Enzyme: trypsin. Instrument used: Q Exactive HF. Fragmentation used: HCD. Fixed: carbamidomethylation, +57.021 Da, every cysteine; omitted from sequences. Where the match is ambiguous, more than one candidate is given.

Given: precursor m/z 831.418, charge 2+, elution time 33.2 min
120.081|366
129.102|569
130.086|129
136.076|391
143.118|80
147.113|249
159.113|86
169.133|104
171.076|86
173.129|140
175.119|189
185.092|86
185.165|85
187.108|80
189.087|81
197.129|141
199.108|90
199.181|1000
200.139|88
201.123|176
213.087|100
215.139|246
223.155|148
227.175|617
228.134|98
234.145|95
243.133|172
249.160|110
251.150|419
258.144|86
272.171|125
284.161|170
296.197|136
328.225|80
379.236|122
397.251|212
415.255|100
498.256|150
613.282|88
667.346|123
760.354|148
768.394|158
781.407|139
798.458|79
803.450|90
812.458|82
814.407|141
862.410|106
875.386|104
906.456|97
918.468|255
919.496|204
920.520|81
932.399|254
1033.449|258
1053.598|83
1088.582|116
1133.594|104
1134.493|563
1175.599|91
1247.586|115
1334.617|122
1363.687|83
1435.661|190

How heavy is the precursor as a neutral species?
Applying (m/z − 1.00728) × 2 yields 1660.821 Da.

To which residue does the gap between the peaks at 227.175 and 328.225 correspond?
Between the peaks lies a gap of 101.050, matching threonine (T), for which the residue mass is 101.048.

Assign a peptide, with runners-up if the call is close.
LITSITTGDFDTYSK 99%

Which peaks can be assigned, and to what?
120.081 imm(F)
129.102 y1-18
130.086 y1-17
136.076 imm(Y)
147.113 y1
171.076 int TS-18
173.129 int SI-28
189.087 int TS
197.129 int IT-18
199.181 a2
201.123 int SI
215.139 int IT
227.175 b2
234.145 y2
328.225 b3
397.251 b4-18
415.255 b4
498.256 y4
613.282 y5
760.354 y6
875.386 y7
932.399 y8
1033.449 y9
1134.493 y10
1247.586 y11
1334.617 y12
1435.661 y13

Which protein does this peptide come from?
calcium/calmodulin-dependent protein kinase (pdam_00001059, A0A3M6V245, Pocillopora damicornis), residues 433 to 447; it is shared, with other genes numbering 1.

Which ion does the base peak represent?
Assignment for m/z 199.181: a2, i.e. the first 2 residues (LI), charge 1+, minus CO.

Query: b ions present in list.
b2, b3 and b4.

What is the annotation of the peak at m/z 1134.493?
The ion y10 gives the peak at m/z 1134.493; it corresponds to the last 10 residues (TTGDFDTYSK), charge 1+.